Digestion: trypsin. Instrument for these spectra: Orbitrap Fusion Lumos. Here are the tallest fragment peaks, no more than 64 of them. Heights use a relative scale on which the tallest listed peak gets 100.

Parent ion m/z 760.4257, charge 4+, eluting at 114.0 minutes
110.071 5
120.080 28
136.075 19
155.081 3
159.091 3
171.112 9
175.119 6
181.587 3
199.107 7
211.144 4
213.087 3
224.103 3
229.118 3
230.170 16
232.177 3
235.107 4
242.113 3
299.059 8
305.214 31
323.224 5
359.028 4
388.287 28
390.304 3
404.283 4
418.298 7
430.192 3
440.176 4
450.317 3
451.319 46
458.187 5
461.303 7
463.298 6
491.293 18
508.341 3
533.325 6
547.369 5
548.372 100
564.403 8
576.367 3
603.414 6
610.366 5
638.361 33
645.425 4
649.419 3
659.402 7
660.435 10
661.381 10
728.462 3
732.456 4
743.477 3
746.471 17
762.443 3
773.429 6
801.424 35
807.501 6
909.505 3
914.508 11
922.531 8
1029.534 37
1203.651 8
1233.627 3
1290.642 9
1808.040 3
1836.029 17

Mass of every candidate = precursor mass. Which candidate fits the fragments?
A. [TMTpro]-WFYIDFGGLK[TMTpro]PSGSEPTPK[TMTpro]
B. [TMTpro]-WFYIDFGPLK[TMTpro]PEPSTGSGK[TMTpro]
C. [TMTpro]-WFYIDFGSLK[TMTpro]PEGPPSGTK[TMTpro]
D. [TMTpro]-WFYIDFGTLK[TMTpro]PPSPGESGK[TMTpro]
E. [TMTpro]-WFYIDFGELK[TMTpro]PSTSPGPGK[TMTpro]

A fits best. b and y ions that find a matching peak: 13 for A, 8 for B, 7 for C, 8 for D and 8 for E.

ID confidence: very high
Fragment annotation: y1 +K[TMTpro] (451.319); y2 +P (548.372); y3 +T (649.419); y4 +P (746.471); y9 (1203.651); b1 +[TMTpro]-W (491.293); b2 +F (638.361); b3 +Y (801.424); b4 +I (914.508); b5 +D (1029.534); b7 +FG (1233.627); b8 +G (1290.642); b10 +LK[TMTpro] (1836.029); y4-H2O (728.462); a1 (463.298); a2 (610.366); a3 (773.429); a10 (1808.040); int GL (171.112); int PT (199.107); int PSG-H2O (224.103); int ID (229.118); int PSG (242.113); int PSGSE (458.187); int GLK[TMTpro] (603.414); int GGLK[TMTpro] (660.435); imm. F (120.080); imm. Y (136.075); imm. W (159.091); cleaved tag (305.214)